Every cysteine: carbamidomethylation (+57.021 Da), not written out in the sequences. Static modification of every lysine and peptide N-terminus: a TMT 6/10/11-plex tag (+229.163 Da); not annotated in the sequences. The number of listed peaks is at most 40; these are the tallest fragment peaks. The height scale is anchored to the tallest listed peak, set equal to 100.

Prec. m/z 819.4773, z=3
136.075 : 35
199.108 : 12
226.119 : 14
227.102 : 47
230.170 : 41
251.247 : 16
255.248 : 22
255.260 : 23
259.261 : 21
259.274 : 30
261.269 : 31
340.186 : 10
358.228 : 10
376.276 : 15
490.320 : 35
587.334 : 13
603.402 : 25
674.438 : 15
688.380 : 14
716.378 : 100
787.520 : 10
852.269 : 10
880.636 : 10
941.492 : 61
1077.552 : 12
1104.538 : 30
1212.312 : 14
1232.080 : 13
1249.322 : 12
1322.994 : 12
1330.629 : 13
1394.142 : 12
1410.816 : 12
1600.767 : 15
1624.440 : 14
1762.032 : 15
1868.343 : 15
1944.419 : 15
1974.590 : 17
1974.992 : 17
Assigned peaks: 136.075 [imm Y] | 199.108 [EP-CO internal] | 226.119 [PQ internal] | 227.102 [EP internal] | 230.170 [whole tag] | 340.186 [PEI internal] | 358.228 [b1] | 376.276 [y1] | 490.320 [y2] | 587.334 [b3] | 603.402 [y3] | 674.438 [y4] | 688.380 [a4] | 716.378 [b4] | 787.520 [y5] | 941.492 [b6] | 1104.538 [b7] | 1330.629 [b9]
What it could be:
- QQTEPQYPEILLIAINK (confident)
Formula: C107[13C]8H188N24[15N]2O32
Theoretical neutral mass: 2455.4092 Da
Precursor error: +0.4 ppm
Explained intensity: 58%
Source protein: Myosin VII (MGAL_10B076755, A0A8B6H951)
Protein positions: 2088-2104
Order not shown by the fragments: Q2-T3, P5-Q6, P8-E9

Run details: Organism: Mytilus galloprovincialis. Experimental condition: material: oocytes; multiplexed conditions: seawater control, DMSO 1.5 M, ethylene glycol 1.5 M, each cryoprotectant with flash freezing or monitored slow freezing; fraction: 6. The protease here was trypsin. Instrument: LTQ Orbitrap Elite.